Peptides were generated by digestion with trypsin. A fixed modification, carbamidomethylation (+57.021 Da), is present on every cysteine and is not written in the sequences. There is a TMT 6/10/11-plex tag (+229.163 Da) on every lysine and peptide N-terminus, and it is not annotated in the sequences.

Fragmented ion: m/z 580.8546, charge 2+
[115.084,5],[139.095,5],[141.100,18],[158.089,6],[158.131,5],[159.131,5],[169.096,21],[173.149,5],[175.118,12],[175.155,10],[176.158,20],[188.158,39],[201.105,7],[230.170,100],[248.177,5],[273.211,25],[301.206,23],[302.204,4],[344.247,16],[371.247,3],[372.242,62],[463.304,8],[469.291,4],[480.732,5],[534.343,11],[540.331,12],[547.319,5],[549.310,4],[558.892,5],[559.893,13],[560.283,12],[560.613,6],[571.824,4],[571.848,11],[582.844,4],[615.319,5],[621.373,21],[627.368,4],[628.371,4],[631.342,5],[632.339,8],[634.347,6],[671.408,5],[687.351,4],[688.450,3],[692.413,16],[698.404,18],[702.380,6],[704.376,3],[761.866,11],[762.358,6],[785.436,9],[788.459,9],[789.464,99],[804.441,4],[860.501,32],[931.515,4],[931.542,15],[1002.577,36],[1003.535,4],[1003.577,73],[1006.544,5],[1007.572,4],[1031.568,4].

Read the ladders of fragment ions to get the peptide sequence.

Precursor (2+) at m/z 580.8546: neutral mass 1159.695 Da.

Starting from water plus a proton (19.018), the y series reads from the C-terminus:
y2 463.304: +444.286 = a gap, perhaps K(+229.16) + S
y3 534.343: +71.039 = A
y4 621.373: +87.030 = S
y5 692.413: +71.040 = A
y6 789.464: +97.051 = P
y7 860.501: +71.037 = A
Interval from the last y ion to the full peptide (MH+): 300.20 = A with the terminal +229.16

Reading the b ions from the N-terminus, with a proton (1.007) as the start:
b1 301.206: +300.199 = A with the terminal +229.16
b2 372.242: +71.036 = A
b3 469.291: +97.049 = P
b4 540.331: +71.040 = A
b5 627.368: +87.037 = S
b6 698.404: +71.036 = A
b7 785.436: +87.032 = S
Whole peptide (MH+, less water) minus the last b ion: 357.26 = K(+229.16)

The sequence assigned to this spectrum is AAPASASK, and its computed mass is 1159.697 Da.

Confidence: near certain, 99%
Peak assignments: 141.100 = internal AP-CO | 169.096 = internal AP | 230.170 = intact tag | 273.211 = a(1) | 301.206 = b(1) | 344.247 = a(2) | 372.242 = b(2) | 463.304 = y(2) | 469.291 = b(3) | 534.343 = y(3) | 540.331 = b(4) | 571.848 = precursor-H2O++ | 621.373 = y(4) | 627.368 = b(5) | 692.413 = y(5) | 698.404 = b(6) | 785.436 = b(7) | 789.464 = y(6) | 860.501 = y(7)